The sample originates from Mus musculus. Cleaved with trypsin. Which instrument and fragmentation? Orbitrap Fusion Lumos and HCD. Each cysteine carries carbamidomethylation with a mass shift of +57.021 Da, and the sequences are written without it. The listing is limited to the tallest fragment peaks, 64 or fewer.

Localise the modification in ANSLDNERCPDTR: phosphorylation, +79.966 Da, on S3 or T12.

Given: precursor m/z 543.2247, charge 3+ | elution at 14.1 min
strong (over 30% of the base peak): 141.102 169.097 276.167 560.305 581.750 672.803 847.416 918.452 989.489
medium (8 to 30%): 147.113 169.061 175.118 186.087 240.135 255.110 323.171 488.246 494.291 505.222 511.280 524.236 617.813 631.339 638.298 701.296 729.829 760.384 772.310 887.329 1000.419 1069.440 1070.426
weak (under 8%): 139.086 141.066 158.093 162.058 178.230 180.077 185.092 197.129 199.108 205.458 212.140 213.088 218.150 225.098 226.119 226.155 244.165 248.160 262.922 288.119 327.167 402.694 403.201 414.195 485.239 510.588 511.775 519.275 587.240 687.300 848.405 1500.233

The modification is on S3: ANS[+79.9663]LDNERCPDTR. The evidence from y2 at 276.167, y8^2+ at 524.236 and y9^2+ at 581.750 fits S3 and not T12.

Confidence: 0.99
Peaks accounted for: y1 at 175.118 | y2 at 276.167 | y4 at 488.246 | y6^2+ at 402.694 | y8^2+ at 524.236 | y9^2+ at 581.750 | y10^2+ at 638.298 | b2 at 186.087 | y11-H3PO4^2+ at 672.803 | y12-H3PO4^2+ at 729.829 | b2-NH3 at 169.061 | b3-H3PO4 at 255.110 | a2 at 158.093 | internal RCP at 414.195